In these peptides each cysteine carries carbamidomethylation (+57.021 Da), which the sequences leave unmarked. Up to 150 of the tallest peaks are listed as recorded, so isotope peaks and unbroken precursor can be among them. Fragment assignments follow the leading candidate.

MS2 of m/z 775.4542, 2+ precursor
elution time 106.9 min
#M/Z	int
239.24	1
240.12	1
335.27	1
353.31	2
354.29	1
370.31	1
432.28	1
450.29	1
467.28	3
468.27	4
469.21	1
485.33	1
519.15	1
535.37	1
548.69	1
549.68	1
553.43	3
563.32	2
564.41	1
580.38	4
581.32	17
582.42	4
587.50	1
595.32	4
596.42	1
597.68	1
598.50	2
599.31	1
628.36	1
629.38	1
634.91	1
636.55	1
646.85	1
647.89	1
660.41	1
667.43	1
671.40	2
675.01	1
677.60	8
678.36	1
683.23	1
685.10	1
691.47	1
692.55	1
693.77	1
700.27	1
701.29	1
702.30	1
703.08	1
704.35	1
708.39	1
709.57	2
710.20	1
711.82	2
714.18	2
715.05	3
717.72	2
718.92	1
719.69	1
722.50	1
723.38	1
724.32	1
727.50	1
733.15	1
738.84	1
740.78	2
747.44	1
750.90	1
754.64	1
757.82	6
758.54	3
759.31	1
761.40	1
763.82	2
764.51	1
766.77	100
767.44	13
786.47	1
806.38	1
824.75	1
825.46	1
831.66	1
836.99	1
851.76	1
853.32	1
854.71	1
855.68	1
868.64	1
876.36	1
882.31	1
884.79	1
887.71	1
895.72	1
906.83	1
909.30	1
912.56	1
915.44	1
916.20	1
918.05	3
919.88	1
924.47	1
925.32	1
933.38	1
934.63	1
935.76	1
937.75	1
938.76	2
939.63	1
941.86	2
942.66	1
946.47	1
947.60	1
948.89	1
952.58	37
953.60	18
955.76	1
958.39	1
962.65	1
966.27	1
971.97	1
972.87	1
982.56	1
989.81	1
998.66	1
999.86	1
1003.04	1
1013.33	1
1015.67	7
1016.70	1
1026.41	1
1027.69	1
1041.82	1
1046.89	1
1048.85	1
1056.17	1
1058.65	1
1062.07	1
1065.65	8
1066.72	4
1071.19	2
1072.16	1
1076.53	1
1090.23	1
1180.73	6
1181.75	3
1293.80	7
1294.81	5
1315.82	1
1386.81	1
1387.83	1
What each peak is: 595.32 is y5 | 952.58 is y8 | 1065.65 is y9 | 1180.73 is y10 | 1293.80 is y11 | 353.31 is b3-NH3 | 467.28 is b4-H2O | 468.27 is b4-NH3 | 580.38 is b5-H2O | 581.32 is b5-NH3 | 766.77 is precursor-H2O(2+) | 354.29 is b3-NH3+i | 469.21 is b4-NH3+i | 582.42 is b5-NH3+i | 596.42 is y5+i | 953.60 is y8+i | 1066.72 is y9+i | 1181.75 is y10+i | 1294.81 is y11+i
Sequences that fit:
* QKLDIPFIYLTAK - 99%
Formula: C75H120N16O19 | Calculated monoisotopic mass: 1548.8916 Da | Precursor mass error: +1.5 ppm | Intensity explained: 58% | Bonds covered: 5 of 12 | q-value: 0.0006 | From protein: Response regulator SaeR (saeR, Q840P8) | Protein positions: 69-81 | Protein's organism: Staphylococcus aureus | Neutral mass: 1548.894 Da | Order not shown by the fragments: Q1-K2, P6-I8, Y9-K13

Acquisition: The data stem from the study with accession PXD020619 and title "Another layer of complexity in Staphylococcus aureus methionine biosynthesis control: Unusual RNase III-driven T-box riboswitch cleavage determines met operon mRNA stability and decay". The sample derives from Staphylococcus aureus subsp. aureus str. Newman. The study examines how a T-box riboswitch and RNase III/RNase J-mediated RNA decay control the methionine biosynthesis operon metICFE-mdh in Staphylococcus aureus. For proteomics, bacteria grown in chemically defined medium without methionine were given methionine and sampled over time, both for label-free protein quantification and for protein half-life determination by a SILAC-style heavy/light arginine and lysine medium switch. The proteins were cleaved with trypsin. MS/MS fragmentation: CID. Fragments were measured at unit resolution, so match them within 0.5 m/z.